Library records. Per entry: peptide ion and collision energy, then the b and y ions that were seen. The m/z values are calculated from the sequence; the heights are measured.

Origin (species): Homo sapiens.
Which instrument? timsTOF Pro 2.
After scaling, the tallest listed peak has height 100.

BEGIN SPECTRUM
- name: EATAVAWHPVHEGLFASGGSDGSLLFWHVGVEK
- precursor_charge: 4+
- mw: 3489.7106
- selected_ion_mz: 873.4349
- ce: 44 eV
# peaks
373.172	46 b4;
432.245	28 y4;
472.240	85 b5;
531.314	43 y5;
543.277	96 b6;
600.301	29 b11^2+;
614.348	45 y10^2+;
668.373	37 y6;
693.333	72 b13^2+;
743.888	51 y13^2+;
749.875	85 b14^2+;
815.915	96 y15^2+;
823.410	44 b15^2+;
844.426	100 y16^2+;
854.452	24 y7;
858.928	62 b16^2+;
866.416	41 b8;
887.942	89 y17^2+;
902.444	54 b17^2+;
923.460	30 y18^2+;
959.466	38 b19^2+;
963.468	38 b9;
1001.520	77 y8;
1002.982	41 b20^2+;
1060.495	39 b21^2+;
1082.047	7 y21^2+;
1114.604	30 y9;
1132.522	81 b23^2+;
1146.568	23 y22^2+;
1189.064	37 b24^2+;
1245.606	28 b25^2+;
1595.299	28 y30^2+
END SPECTRUM

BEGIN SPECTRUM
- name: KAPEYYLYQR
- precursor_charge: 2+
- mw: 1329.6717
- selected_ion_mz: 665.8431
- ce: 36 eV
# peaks
466.241	58 y3;
579.325	48 y4;
589.298	20 b5;
742.388	57 y5;
905.452	44 y6;
1034.494	63 y7;
1131.547	100 y8;
1202.584	57 y9
END SPECTRUM

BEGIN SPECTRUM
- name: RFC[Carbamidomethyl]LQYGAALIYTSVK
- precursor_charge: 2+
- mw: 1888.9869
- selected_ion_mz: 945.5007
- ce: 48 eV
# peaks
333.213	19 y3;
434.261	100 y4;
577.292	43 b4;
597.324	77 y5;
705.350	35 b5;
710.408	39 y6;
823.492	70 y7;
868.413	52 b6;
894.529	19 y8;
925.435	50 b7;
996.472	46 b8;
1067.509	8 b9;
1180.593	60 b10;
1293.677	29 b11;
1456.741	20 b12;
1557.788	47 b13
END SPECTRUM